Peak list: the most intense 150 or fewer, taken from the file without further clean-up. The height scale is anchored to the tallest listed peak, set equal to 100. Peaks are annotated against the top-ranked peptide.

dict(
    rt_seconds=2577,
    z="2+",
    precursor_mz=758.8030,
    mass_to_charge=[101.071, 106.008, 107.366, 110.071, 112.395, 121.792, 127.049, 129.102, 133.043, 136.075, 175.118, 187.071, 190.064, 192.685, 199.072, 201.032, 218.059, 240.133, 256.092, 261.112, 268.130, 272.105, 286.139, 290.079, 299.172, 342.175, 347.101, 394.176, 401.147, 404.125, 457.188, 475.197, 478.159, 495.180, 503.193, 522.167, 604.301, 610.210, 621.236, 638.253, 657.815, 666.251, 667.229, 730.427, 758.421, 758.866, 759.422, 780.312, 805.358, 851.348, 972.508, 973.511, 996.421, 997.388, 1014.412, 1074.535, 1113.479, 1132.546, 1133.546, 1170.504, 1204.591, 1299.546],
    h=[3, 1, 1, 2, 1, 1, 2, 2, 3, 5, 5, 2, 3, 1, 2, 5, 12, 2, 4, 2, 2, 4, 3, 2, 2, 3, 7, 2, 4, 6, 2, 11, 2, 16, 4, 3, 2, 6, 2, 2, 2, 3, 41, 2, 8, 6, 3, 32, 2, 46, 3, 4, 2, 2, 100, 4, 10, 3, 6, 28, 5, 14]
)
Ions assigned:
mz,ion
175.118,y1 +R
495.180,y3 +C[Carbamidomethyl]C[Carbamidomethyl]
610.210,y4 +D
667.229,y5 +G
780.312,y6 +L
851.348,y7 +A
1014.412,y8 +Y
1113.479,y9 +V
1170.504,y10 +G
1299.546,y11 +E
218.059,b2 +GC[Carbamidomethyl]
347.101,b3 +E
404.125,b4 +G
503.193,b5 +V
666.251,b6 +Y
997.388,y8-NH3
190.064,a2
475.197,a5
187.071,int EG
268.130,int EGV-H2O
286.139,int EGV
290.079,int C[Carbamidomethyl]E
133.043,C(cam) immonium
136.075,Y immonium
Proposed peptide: GC[Carbamidomethyl]EGVYALGDC[Carbamidomethyl]C[Carbamidomethyl]R, almost certain, 99%
Mass error: +0.6 ppm | Share of listed intensity explained: 77% | Bonds covered: 10 of 12 | Source protein: NADH:ubiquinone reductase (non-electrogenic) (NDH2-I, A0A125YSM7) | Protein positions: 413-425 | Residues the ladder does not order: G1-C2

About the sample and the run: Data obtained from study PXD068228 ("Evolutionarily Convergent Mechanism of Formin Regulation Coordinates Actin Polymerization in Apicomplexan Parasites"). Species of origin: Toxoplasma gondii ME49. Sample details: strain: ME49; extract: in-gel tryptic digest. The sample was digested using trypsin. Spectra from Orbitrap Eclipse.